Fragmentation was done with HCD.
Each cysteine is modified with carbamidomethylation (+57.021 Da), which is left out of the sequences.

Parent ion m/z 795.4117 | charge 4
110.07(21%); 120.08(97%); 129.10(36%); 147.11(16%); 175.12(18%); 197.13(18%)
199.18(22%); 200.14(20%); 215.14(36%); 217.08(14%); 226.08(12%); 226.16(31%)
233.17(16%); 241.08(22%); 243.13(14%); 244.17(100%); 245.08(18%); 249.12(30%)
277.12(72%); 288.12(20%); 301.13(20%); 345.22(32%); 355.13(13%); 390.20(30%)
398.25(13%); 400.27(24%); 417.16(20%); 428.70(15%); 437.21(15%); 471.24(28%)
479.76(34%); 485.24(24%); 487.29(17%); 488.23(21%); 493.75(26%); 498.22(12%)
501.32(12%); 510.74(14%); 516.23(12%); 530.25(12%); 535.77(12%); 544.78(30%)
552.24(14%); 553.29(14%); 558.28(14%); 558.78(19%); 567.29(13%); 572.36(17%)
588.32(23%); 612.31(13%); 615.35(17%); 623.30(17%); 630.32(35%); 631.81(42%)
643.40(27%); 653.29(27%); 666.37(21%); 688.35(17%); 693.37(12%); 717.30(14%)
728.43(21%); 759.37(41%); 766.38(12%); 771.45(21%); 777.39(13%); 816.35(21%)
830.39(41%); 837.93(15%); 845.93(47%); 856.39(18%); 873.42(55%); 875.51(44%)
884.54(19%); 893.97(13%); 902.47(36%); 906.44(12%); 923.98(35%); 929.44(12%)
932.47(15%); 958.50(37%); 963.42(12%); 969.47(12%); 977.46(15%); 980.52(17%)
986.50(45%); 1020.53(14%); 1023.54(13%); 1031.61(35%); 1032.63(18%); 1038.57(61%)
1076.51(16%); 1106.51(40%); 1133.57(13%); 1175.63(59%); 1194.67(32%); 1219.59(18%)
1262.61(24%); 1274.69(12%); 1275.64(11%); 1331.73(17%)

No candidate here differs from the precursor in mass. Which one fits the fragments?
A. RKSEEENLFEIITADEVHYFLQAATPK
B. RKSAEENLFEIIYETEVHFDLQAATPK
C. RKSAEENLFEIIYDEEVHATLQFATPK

Answer: A (RKSEEENLFEIITADEVHYFLQAATPK).

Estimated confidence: 0.99
Marked peaks:
* 110.07 = imm. H
* 120.08 = imm. F
* 129.10 = y1-H2O
* 147.11 = y1
* 197.13 = internal IT-H2O
* 215.14 = internal IT
* 217.08 = internal SE
* 226.16 = y2-H2O
* 243.13 = internal EI
* 244.17 = y2
* 245.08 = internal DE
* 249.12 = internal FE-CO
* 277.12 = internal FE
* 288.12 = internal TAD
* 301.13 = internal HY
* 345.22 = y3
* 390.20 = internal LFE
* 398.25 = y4-H2O
* 417.16 = internal TADE
* 428.70 = b7-NH3 2+
* 437.21 = b7 2+
* 485.24 = b8-NH3 2+
* 487.29 = y5
* 493.75 = b8 2+
* 558.78 = b9-NH3 2+
* 567.29 = b9 2+
* 588.32 = y10 2+
* 612.31 = b5-H2O
* 615.35 = y6
* 623.30 = b10-NH3 2+
* 630.32 = b5
* 631.81 = b10 2+
* 688.35 = b11 2+
* 693.37 = y12-H2O 2+
* 728.43 = y7
* 759.37 = b6
* 845.93 = y15 2+
* 856.39 = b7-NH3
* 873.42 = b7
* 875.51 = y8
* 893.97 = y16-NH3 2+
* 902.47 = y16 2+
* 958.50 = a8
* 969.47 = b8-NH3
* 986.50 = b8
* 1023.54 = y18 2+
* 1038.57 = y9
* 1133.57 = b9
* 1175.63 = y10
* 1262.61 = b10
* 1274.69 = y11